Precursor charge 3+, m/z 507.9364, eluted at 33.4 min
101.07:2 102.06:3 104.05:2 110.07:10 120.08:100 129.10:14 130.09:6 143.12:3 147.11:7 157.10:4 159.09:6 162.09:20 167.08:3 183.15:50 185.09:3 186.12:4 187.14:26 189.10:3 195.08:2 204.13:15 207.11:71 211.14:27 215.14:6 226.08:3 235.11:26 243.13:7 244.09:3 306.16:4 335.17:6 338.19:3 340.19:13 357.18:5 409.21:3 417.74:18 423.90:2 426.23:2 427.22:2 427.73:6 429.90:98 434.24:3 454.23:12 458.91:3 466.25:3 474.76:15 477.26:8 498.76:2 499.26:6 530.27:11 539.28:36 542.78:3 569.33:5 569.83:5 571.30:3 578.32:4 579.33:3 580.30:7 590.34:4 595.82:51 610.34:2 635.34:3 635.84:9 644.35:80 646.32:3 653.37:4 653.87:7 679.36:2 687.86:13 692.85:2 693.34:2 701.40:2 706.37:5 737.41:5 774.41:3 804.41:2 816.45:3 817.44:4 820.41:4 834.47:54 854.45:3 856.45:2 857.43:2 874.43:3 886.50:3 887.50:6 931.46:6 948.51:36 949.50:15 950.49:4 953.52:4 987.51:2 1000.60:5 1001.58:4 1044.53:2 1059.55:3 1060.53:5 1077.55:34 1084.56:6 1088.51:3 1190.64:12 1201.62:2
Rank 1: FSPLENPFRVMGK
Assignment confidence: secure, 99%
Monoisotopic mass: 1520.7810 Da; Mass error: +4.2 ppm; Share of listed intensity explained: 78%; Backbone bonds with an ion: 12 of 12; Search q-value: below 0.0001; Protein match: Glutamyl aminopeptidase (Amuc_1103, B2UR44); Location: 163-175; Organism: Akkermansia muciniphila; Order taken from the database: none
Interpreted peaks: 147.11: y1, 204.13: y2, 335.17: y3, 434.24: y4, 590.34: y5, 737.41: y6, 834.47: y7, 417.74: y7^2+, 948.51: y8, 474.76: y8^2+, 1077.55: y9, 539.28: y9^2+, 1190.64: y10, 595.82: y10^2+, 644.35: y11^2+, 429.90: y11^3+, 687.86: y12^2+, 458.91: y12^3+, 235.11: b2, 129.10: y1-H2O, 130.09: y1-NH3, 186.12: y2-H2O, 817.44: y7-NH3, 466.25: y8-NH3^2+, 1059.55: y9-H2O, 1060.53: y9-NH3, 530.27: y9-H2O^2+, 635.34: y11-H2O^2+, 635.84: y11-NH3^2+, 679.36: y12-NH3^2+, 207.11: a2, 157.10: int. SP-CO, 167.08: int. SP-H2O, 183.15: int. PL-CO, 185.09: int. SP, 211.14: int. PL, 215.14: int. LE-CO, 226.08: int. EN-H2O, 243.13: int. LE, 244.09: int. EN, 340.19: int. PLE, 357.18: int. LEN, 454.23: int. PLEN, 102.06: immonium E, 104.05: immonium M, 120.08: immonium F

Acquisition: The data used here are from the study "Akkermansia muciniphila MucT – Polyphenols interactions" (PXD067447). The sample analysed here came from Akkermansia muciniphila ATCC BAA-835. The sample: strain: MucT (ATCC BAA-835); material: cells; medium: basal medium; treatment: vehicle control; time: 21 h. enzyme=trypsin. The measurements used Orbitrap Exploris 480 as the mass spectrometer and HCD for fragmentation.